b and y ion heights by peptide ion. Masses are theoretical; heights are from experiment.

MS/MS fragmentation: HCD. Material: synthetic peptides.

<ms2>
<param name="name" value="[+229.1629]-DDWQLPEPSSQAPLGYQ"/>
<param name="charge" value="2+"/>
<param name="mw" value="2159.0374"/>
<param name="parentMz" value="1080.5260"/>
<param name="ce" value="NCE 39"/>
<mz_array>147.0764 310.1397 345.1971 367.1612 460.2241 480.2453 577.2980 646.3034 648.3351 774.3620 887.4460 984.4988 1113.5414 1297.6262</mz_array>
<intensity_array>39.99 13.00 13.00 7.00 62.01 4.00 27.00 28.00 5.00 100.00 54.98 3.00 18.01 1.00</intensity_array>
<ion>"y1" "y2" "b1" "y3" "b2" "y4" "y5" "b3" "y6" "b4" "b5" "b6" "b7" "b9"</ion>
</ms2>

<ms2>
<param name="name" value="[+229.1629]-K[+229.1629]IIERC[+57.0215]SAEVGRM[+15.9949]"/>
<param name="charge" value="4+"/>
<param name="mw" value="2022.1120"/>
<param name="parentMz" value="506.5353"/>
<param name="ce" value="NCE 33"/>
<mz_array>166.0532 294.2177 350.7597 366.9182 379.1758 407.3018 420.2617 449.2724 471.8231 472.9514 478.2442 515.9656 541.2475 548.9884 549.8736 567.9956 607.2868 620.0293 662.3109 678.3239 718.8528 773.4448 822.9790 851.4897 925.3866</mz_array>
<intensity_array>33.33 30.00 23.33 60.01 30.00 30.00 16.66 23.33 50.00 16.66 39.99 100.00 10.00 50.00 13.33 73.34 23.33 6.67 6.67 13.33 10.00 10.00 6.67 10.00 6.67</intensity_array>
<ion>"y1" "b1++" "b2++" "b5+++" "y3" "b3++" "b6+++" "b7+++" "b4++" "b8+++" "y4" "b9+++" "y9++" "b10+++" "b5++" "b11+++" "y5" "b12+++" "y11++" "y6" "y12++" "b9++" "b10++" "b11++" "y8"</ion>
</ms2>

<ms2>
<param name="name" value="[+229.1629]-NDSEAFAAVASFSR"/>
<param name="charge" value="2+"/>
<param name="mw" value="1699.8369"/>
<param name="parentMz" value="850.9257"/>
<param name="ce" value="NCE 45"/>
<mz_array>175.1190 262.1510 344.2131 409.2194 459.2401 496.2514 546.2721 567.2885 666.3569 675.3147 737.3940 746.3518 808.4312 893.4202 955.4996 964.4573 1026.5367 1035.4945 1134.5629 1155.5793 1242.6113 1357.6383</mz_array>
<intensity_array>64.01 14.00 37.01 9.00 79.98 12.00 22.00 11.00 6.00 75.00 5.00 100.00 7.00 40.99 6.00 29.00 9.00 15.00 1.00 2.00 9.00 1.00</intensity_array>
<ion>"y1" "y2" "b1" "y3" "b2" "y4" "b3" "y5" "y6" "b4" "y7" "b5" "y8" "b6" "y9" "b7" "y10" "b8" "b9" "y11" "y12" "y13"</ion>
</ms2>

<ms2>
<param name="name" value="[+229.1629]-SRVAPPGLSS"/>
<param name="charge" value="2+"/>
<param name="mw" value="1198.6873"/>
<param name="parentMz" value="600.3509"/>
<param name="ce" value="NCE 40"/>
<mz_array>106.0499 193.0819 306.1660 317.2022 370.7345 419.2608 447.7716 460.2402 473.3033 504.3136 547.8296 557.2930 572.3718 643.4089 740.4617 837.5144 883.4996 894.5359 1007.6199</mz_array>
<intensity_array>14.00 42.99 2.00 4.00 60.99 36.01 100.00 17.00 22.00 35.01 18.99 46.00 12.00 27.00 4.00 3.00 2.00 72.02 8.00</intensity_array>
<ion>"y1" "y2" "y3" "b1" "b5++" "b6++" "b7++" "y5" "b2" "b8++" "b9++" "y6" "b3" "b4" "b5" "b6" "y9" "b7" "b8"</ion>
</ms2>

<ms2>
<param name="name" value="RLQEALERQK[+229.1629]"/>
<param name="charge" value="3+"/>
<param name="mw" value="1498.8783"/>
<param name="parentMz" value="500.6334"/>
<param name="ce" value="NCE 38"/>
<mz_array>264.1505 330.7213 376.2757 398.2510 487.3032 498.7829 504.3343 527.2936 551.8245 598.3307 615.8538 672.3959 711.4148 840.4574</mz_array>
<intensity_array>4.25 31.91 55.32 8.51 51.07 21.28 36.18 46.80 14.89 48.93 29.79 100.00 21.28 19.15</intensity_array>
<ion>"b4++" "y3++" "y1" "b3" "y6++" "b8++" "y2" "b4" "y7++" "b5" "y8++" "y9++" "b6" "b7"</ion>
</ms2>

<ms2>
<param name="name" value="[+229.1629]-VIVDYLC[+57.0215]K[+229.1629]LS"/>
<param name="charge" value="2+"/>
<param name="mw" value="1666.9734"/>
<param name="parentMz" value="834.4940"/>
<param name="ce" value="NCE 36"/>
<mz_array>329.2386 442.3227 541.3911 576.3918 656.4180 725.4306 736.4225 781.9727 819.4814 849.5065 932.5654 1012.5699 1092.5961 1127.5968 1226.6653 1339.7493</mz_array>
<intensity_array>93.99 60.99 27.00 18.99 100.00 47.00 40.99 33.01 40.99 29.00 34.01 64.01 18.01 46.00 50.98 52.00</intensity_array>
<ion>"b1" "b2" "b3" "y3" "b4" "b8++" "y4" "b9++" "b5" "y5" "b6" "y6" "b7" "y7" "y8" "y9"</ion>
</ms2>

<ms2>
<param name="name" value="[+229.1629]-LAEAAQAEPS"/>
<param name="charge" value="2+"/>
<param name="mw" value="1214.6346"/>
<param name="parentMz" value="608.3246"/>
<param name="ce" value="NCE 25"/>
<mz_array>106.0499 203.1026 332.1452 543.3340 614.3711 685.4082 813.4668 884.5039 1013.5465</mz_array>
<intensity_array>2.00 100.00 2.00 3.00 12.00 13.00 14.00 12.00 72.02</intensity_array>
<ion>"y1" "y2" "y3" "b3" "b4" "b5" "b6" "b7" "b8"</ion>
</ms2>

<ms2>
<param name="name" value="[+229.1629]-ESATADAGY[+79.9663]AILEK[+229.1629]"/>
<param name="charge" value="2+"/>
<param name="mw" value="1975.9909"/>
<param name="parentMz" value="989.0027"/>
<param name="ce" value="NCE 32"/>
<mz_array>359.2128 376.2757 446.2448 505.3183 517.2819 618.3297 689.3668 731.4865 802.5236 804.3937 875.4308 932.4523 1045.5532 1102.5747 1173.6118 1175.4819 1246.5190 1288.6388 1460.7235 1472.6871 1601.7297 1618.7927</mz_array>
<intensity_array>42.99 75.00 26.00 43.99 31.01 16.00 24.00 12.00 17.00 100.00 20.00 16.00 6.00 18.99 52.98 9.00 10.00 17.00 10.00 11.00 13.00 12.00</intensity_array>
<ion>"b1" "y1" "b2" "y2" "b3" "b4" "b5" "y4" "y5" "b6" "b7" "b8" "y6" "y7" "y8" "b9" "b10" "y9" "y11" "b12" "b13" "y13"</ion>
</ms2>

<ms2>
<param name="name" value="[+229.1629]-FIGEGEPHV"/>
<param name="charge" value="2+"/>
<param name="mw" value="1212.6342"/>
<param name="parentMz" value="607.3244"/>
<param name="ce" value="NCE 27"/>
<mz_array>255.1452 352.1979 377.2386 490.3227 538.2620 547.3442 548.7849 676.3867 724.3260 733.4082 837.4101 862.4508 959.5035</mz_array>
<intensity_array>21.00 100.00 7.00 6.00 6.00 2.00 73.00 9.00 1.00 6.00 1.00 62.99 5.00</intensity_array>
<ion>"y2" "y3" "b1" "b2" "y5" "b3" "b8++" "b4" "y7" "b5" "y8" "b6" "b7"</ion>
</ms2>

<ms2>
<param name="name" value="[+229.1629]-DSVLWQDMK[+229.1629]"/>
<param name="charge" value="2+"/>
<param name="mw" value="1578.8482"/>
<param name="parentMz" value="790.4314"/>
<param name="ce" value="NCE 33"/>
<mz_array>345.1971 376.2757 432.2292 507.3162 531.2976 622.3431 644.3817 750.4017 830.4610 936.4811 958.5195 1049.5651 1073.5465 1235.6655</mz_array>
<intensity_array>43.99 52.98 25.00 100.00 52.00 24.00 64.99 31.01 28.00 43.99 12.00 32.01 47.00 18.01</intensity_array>
<ion>"b1" "y1" "b2" "y2" "b3" "y3" "b4" "y4" "b5" "y5" "b6" "y6" "b7" "y8"</ion>
</ms2>

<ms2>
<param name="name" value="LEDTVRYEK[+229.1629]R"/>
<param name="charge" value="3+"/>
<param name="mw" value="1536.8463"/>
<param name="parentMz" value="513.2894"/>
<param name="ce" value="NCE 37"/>
<mz_array>175.1190 243.1339 266.6920 358.1609 412.7450 540.3298 590.8536 648.3671 682.3746 712.8884 714.3781 1006.4840</mz_array>
<intensity_array>50.00 18.01 100.00 5.00 10.00 7.00 18.01 37.01 15.00 49.00 7.00 22.00</intensity_array>
<ion>"y1" "b2" "y2++" "b3" "y4++" "y6++" "y7++" "y8++" "b9++" "y9++" "b6" "b8"</ion>
</ms2>

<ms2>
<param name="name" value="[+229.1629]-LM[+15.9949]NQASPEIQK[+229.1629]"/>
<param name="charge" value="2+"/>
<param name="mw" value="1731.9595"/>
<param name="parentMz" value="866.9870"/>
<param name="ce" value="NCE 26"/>
<mz_array>343.2543 376.2757 490.2897 504.3343 604.3326 617.4184 732.3912 803.4283 843.5137 890.4603 930.5458 1001.5829 1116.5557 1129.6415 1229.6398 1243.6843 1357.6984 1390.7197</mz_array>
<intensity_array>43.63 65.97 20.21 39.36 9.58 40.43 22.34 41.48 100.00 57.47 57.47 42.55 26.59 18.09 18.09 22.34 24.46 17.02</intensity_array>
<ion>"b1" "y1" "b2" "y2" "b3" "y3" "b4" "b5" "y5" "b6" "y6" "y7" "b8" "y8" "b9" "y9" "b10" "y10"</ion>
</ms2>

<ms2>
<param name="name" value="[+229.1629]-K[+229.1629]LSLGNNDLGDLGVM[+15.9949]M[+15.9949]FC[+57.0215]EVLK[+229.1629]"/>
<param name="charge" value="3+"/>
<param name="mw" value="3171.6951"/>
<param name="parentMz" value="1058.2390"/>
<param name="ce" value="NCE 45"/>
<mz_array>294.2177 350.7597 376.2757 394.2757 450.8178 479.3285 489.3598 536.3500 587.4281 588.4282 593.3714 650.8849 700.5121 707.4269 717.4708 735.9377 787.5442 793.4511 849.9932 877.5015 878.5039 900.6282 957.6497 1024.5698 1071.6926 1185.7356 1300.7626 1585.8950</mz_array>
<intensity_array>6.00 7.00 75.00 18.99 11.00 10.00 62.99 15.00 45.00 31.01 16.00 100.00 14.00 6.00 18.01 8.00 18.01 47.00 4.00 21.00 11.00 8.00 8.00 15.00 8.00 6.00 15.00 4.00</intensity_array>
<ion>"b1++" "b2++" "y1" "b3++" "b4++" "b5++" "y2" "b6++" "b1" "y3" "b7++" "b8++" "b2" "b9++" "y4" "b10++" "b3" "b11++" "b12++" "y5" "b13++" "b4" "b5" "y6" "b6" "b7" "b8" "b11"</ion>
</ms2>